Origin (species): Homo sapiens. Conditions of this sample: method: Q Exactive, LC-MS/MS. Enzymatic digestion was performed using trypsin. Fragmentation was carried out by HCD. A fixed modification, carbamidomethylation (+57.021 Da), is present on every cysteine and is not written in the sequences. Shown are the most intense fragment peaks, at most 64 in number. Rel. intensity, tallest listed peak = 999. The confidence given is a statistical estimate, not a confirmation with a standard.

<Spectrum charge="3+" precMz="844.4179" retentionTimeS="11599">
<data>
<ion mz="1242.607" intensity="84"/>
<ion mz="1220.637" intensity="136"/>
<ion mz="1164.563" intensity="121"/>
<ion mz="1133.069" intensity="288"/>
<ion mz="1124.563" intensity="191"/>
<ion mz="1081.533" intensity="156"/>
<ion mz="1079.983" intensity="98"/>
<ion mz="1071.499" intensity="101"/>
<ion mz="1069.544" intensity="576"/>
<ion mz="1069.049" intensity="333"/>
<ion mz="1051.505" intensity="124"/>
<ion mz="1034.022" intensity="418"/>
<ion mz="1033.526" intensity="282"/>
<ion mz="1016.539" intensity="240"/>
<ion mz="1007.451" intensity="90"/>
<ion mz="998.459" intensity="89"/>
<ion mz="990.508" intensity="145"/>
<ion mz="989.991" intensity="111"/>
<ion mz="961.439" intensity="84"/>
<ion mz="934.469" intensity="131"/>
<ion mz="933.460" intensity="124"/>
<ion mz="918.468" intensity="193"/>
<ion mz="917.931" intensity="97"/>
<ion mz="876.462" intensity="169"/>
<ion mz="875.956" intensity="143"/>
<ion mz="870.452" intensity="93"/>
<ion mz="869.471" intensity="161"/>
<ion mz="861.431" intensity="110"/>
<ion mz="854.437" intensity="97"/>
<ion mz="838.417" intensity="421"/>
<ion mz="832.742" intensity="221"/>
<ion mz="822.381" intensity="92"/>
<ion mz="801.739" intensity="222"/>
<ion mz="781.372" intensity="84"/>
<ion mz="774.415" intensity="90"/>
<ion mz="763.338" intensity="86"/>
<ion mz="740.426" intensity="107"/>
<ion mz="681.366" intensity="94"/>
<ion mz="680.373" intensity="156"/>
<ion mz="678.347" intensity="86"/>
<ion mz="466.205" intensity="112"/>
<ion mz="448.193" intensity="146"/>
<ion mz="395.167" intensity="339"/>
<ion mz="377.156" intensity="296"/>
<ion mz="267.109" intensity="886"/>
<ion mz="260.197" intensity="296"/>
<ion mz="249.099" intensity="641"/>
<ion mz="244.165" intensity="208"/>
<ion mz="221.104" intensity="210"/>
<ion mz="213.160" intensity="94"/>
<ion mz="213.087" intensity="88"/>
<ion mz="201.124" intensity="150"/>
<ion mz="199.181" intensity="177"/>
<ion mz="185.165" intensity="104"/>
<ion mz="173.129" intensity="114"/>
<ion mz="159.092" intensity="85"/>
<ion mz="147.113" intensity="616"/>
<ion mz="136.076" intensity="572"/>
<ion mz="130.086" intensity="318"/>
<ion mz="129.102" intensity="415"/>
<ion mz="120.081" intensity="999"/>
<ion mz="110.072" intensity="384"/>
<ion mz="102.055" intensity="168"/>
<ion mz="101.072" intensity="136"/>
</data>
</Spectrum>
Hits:
  EHQASLDVNNPRDFIDCFLIK	99%
Modified residues: only the fixed ones; Monoisotopic mass: 2530.2275 Da; Measured neutral mass: 2530.232 Da
Peak annotations: {"120.081": "immonium F", "267.109": "b2", "249.099": "b2-H2O", "147.113": "y1", "1069.544": "y18++ M+1", "838.417": "parent-H2O+++", "1034.022": "y17++ M+1", "129.102": "y1-H2O", "110.072": "immonium H", "395.167": "b3", "1069.049": "y18++", "130.086": "y1-NH3", "260.197": "y2", "377.156": "b3-H2O", "1133.069": "y19++", "1033.526": "y17++", "1124.563": "y19-NH3++", "876.462": "y14++ M+1", "102.055": "a1", "680.373": "y5", "201.124": "SL internal", "448.193": "b4-H2O", "875.956": "y14++", "101.072": "immonium Q", "933.460": "y15++", "173.129": "SL-CO internal", "466.205": "b4", "1079.983": "b18++", "917.931": "b16-NH3++", "763.338": "b7-H2O"}